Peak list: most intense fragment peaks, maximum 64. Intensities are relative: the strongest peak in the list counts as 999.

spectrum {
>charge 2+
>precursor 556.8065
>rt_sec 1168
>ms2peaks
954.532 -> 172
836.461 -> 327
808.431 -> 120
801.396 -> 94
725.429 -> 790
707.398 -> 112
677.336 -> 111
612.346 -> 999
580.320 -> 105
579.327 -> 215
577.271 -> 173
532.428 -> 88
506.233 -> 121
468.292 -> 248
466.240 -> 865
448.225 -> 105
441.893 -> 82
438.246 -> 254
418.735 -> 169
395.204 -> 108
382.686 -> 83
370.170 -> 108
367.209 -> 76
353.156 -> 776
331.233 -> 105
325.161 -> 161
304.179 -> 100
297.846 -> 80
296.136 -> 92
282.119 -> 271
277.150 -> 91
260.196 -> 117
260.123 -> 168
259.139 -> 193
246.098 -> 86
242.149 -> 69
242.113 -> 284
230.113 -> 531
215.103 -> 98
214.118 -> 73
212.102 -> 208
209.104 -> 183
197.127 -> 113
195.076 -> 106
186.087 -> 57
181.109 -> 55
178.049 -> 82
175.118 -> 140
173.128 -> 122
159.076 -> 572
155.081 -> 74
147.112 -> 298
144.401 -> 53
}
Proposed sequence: SATQLGSHAIK [very strong]
Modified residues: none; Elemental formula: C47H81N15O16; Monoisotopic mass: 1111.5986 Da; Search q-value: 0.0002; Organism: Madurella mycetomatis; Order not shown by the fragments: S1-A2, G6-S7
Identified fragments: 147.11 is y1, 260.20 is y2, 331.23 is y3, 468.29 is y4, 612.35 is y6, 725.43 is y7, 954.53 is y9, 159.08 is b2, 260.12 is b3, 836.46 is y8-NH3, 418.74 is y8-NH3²⁺, 242.11 is b3-H2O, 370.17 is b4-H2O, 382.69 is b8-H2O²⁺, 181.11 is internal-HA-CO, 209.10 is internal-HA, 212.10 is internal-TQ-H2O, 230.11 is internal-TQ, 242.15 is internal-QL, 282.12 is internal-GSH, 296.14 is internal-SHA, 353.16 is internal-GSHA, 395.20 is internal-LGSH

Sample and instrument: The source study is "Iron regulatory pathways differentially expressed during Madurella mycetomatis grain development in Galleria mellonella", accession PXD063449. Source organism: Madurella mycetomatis. Recorded for this sample: strain: MM55; material: mycelia; treatment: iron limitation; time: 7 days; medium: iron-deplete yeast nitrogen base with glucose and glutamine, pH 6.5; extract: SDS lysate, FASP tryptic digest. Enzymatic digestion was performed using trypsin. The measurements used Q Exactive as the mass spectrometer and HCD for fragmentation.